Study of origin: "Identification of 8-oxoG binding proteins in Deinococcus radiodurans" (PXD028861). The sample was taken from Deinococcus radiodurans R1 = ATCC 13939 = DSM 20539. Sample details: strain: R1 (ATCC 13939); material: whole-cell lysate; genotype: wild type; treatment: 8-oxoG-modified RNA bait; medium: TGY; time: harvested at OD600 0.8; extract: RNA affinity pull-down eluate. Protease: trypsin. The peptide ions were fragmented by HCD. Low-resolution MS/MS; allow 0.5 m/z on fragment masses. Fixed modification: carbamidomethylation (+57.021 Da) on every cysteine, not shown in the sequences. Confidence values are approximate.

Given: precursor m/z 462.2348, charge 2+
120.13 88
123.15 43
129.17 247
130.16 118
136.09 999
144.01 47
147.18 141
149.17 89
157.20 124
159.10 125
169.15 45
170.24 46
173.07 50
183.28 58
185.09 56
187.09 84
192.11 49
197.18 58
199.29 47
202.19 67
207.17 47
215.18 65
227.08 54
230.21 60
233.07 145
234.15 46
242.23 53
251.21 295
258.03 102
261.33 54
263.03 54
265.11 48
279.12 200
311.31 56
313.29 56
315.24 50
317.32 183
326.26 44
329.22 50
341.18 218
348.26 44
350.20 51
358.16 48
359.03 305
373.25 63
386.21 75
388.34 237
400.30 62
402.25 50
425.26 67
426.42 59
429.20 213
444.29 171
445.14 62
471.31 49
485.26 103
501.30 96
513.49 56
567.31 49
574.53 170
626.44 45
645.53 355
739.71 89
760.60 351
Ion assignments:
  129.17 y1-H2O
  147.18 y1
  159.10 imm W
  242.23 y2-H2O
  251.21 a2
  279.12 b2
  317.32 y3
  350.20 b3
  388.34 y4
  574.53 y5
  645.53 y6
  760.60 y7
Match: YDAWAGLK
Confidence: 0.99
Calculated mass: 922.4549 Da | Precursor mass error: +0.2 ppm | Bond coverage: 6 of 7 | Species: Deinococcus radiodurans | Precursor neutral mass: 922.455 Da | Residues whose order the peaks leave open: G6-L7